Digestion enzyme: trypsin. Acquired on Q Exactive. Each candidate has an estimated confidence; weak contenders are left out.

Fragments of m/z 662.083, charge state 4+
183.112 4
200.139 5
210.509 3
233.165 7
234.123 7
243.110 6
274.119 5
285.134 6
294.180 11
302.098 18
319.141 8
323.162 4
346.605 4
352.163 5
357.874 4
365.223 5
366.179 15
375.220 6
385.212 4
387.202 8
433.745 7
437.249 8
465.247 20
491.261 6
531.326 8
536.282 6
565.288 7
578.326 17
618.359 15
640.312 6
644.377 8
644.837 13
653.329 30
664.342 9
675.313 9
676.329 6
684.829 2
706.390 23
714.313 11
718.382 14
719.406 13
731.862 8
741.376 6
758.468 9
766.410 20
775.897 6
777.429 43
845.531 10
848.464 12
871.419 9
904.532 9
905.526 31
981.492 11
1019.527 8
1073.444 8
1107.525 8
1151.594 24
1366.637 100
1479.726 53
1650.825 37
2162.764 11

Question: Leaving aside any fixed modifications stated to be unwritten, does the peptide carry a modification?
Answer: None to report.

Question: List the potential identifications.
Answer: IDHVIAGAAGNFLSDFNHLSSNAFK
Match confidence: 99%

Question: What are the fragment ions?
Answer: 294.180 [y2]; 365.223 [y3]; 183.112 [y3^2+]; 653.329 [y6]; 766.410 [y7]; 640.312 [y11^2+]; 1366.637 [y12]; 1479.726 [y13]; 366.179 [b3]; 465.247 [b4]; 578.326 [b5]; 706.390 [b7]; 777.429 [b8]; 848.464 [b9]; 1019.527 [b11]; 741.376 [b15^2+]; 675.313 [y12-NH3^2+]; 731.862 [y13-NH3^2+]; 437.249 [a4]; 243.110 [internal-AGN]; 319.141 [internal-GNF]; 352.163 [internal-DHV]

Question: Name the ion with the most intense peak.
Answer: The peak at m/z 1366.637 comes from y12, that is, the last 12 residues (SDFNHLSSNAFK), charge 1+.

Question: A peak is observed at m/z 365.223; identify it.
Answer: m/z: 365.223 | Ion: y3 | Description: the last 3 residues (AFK), charge 1+